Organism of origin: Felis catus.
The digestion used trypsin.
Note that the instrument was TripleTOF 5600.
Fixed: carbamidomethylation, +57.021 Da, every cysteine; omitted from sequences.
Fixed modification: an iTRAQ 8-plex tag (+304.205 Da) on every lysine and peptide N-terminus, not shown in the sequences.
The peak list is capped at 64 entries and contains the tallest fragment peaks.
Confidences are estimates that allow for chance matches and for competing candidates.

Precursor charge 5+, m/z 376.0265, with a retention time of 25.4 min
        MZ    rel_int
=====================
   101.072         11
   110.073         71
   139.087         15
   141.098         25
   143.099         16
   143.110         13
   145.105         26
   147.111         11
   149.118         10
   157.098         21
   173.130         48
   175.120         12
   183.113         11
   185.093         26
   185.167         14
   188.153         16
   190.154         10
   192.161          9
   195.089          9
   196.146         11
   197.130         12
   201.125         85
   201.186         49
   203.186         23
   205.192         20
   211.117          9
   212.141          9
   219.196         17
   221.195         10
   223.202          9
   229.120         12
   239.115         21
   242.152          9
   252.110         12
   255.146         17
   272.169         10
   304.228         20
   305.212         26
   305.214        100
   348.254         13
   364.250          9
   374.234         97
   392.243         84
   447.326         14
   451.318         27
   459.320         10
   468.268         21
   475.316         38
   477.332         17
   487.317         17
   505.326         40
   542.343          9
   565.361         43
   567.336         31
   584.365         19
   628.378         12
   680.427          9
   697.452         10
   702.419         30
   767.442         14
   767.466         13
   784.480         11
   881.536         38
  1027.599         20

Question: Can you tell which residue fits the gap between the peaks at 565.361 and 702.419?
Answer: Delta = 137.058; match: histidine (H) (residue mass 137.059).

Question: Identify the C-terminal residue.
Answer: It is lysine (K).

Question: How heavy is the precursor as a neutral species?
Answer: 1875.096 Da, calculated as (m/z − 1.00728) × 5.

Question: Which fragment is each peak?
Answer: 451.318 y1, 565.361 y2, 702.419 y3, 392.243 b1, 505.326 b2, 487.317 b2-H2O, 364.250 a1, 477.332 a2, 101.072 imm(Q), 110.073 imm(H), 305.212 whole tag

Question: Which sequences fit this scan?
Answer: SLVDLQLTHNK
Match confidence: 98%

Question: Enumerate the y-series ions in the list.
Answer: y1, y2 and y3.

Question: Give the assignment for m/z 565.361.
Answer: The annotation at m/z 565.361 is y2, which stands for the last 2 residues (NK), charge 1+.

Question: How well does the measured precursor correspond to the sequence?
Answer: The error is -4.1 ppm relative to the theoretical m/z of 376.0281.